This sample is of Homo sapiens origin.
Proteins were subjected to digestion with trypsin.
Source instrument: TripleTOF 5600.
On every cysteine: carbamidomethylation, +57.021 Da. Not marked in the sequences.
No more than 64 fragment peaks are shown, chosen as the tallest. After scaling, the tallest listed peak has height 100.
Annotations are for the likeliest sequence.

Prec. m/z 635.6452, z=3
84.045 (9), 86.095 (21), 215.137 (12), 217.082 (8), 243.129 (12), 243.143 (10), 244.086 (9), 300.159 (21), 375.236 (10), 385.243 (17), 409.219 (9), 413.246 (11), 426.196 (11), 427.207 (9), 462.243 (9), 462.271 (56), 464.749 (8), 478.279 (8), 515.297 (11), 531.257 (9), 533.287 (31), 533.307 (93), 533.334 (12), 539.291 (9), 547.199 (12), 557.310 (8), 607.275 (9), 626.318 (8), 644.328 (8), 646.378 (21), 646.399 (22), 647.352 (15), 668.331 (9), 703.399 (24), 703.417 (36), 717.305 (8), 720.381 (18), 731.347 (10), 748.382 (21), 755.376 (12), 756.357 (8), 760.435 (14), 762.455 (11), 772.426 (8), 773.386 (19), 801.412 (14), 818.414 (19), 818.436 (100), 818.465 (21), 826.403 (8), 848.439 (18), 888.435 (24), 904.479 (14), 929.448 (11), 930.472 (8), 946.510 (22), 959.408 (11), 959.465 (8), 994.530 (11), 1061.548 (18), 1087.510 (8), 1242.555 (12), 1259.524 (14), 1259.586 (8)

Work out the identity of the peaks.
* 375.236 = y3 +TVR
* 462.271 = y4 +S
* 533.307 = y5 +A
* 646.399 = y6 +L
* 703.417 = y7 +G
* 818.436 = y8 +D
* 946.510 = y9 +Q
* 1061.548 = y10 +D
* 531.257 = y10++
* 300.159 = b3 +LEG
* 413.246 = b4 +L
* 644.328 = b7 +GSS
* 773.386 = b8 +E
* 1087.510 = b11 +ADQ
* 1259.524 = b13 +DG
* 515.297 = y5-H2O
* 801.412 = y8-NH3
* 464.749 = y9-H2O++
* 539.291 = b6-H2O
* 626.318 = b7-H2O
* 755.376 = b8-H2O
* 826.403 = b9-H2O
* 215.137 = a2
* 217.082 = int SE
* 84.045 = E-H2O immonium
* 86.095 = L/I immonium

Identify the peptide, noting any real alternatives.
LEGLGSSEADQDGLASTVR (very strong)

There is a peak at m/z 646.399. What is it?
m/z 646.399 corresponds to y6, i.e. the last 6 residues (LASTVR), charge 1+.

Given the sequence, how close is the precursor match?
Compared with the calculated m/z (635.6447), the error amounts to +0.8 ppm.